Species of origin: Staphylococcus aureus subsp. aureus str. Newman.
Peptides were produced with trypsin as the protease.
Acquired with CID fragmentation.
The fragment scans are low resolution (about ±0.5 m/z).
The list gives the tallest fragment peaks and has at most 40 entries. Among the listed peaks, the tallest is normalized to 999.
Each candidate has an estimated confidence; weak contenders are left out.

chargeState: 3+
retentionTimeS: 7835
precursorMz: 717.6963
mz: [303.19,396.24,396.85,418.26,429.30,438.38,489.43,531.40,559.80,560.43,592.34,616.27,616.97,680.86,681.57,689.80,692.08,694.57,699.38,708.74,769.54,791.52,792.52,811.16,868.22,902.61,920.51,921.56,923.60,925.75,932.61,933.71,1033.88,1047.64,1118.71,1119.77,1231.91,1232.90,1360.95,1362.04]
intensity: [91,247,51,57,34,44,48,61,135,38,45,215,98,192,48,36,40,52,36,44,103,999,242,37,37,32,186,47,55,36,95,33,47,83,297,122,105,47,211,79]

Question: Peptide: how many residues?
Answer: Residues: 18.

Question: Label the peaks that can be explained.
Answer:
303.19,y2
418.26,y3
531.40,y4
694.57,y5
791.52,y6
396.24,y6^2+
920.51,y7
692.08,y11^2+
438.38,b4
769.54,b7
932.61,b8
1047.64,b9
1118.71,b10
559.80,b10^2+
1231.91,b11
616.27,b11^2+
1360.95,b12
680.86,b12^2+
811.16,b14^2+
902.61,y7-H2O
792.52,y6 13C
921.56,y7 13C
933.71,b8 13C
1119.77,b10 13C
1232.90,b11 13C
1362.04,b12 13C

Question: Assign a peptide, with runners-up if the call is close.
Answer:
- LPNLPYAYDALEPYIDQR 99%

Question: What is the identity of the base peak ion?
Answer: The peak at m/z 791.52 is y6: the last 6 residues (PYIDQR), charge 1+.

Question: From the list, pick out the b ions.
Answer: b4, b7, b8, b9, b10, b11, b12 and b14.

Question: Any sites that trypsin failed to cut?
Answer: None.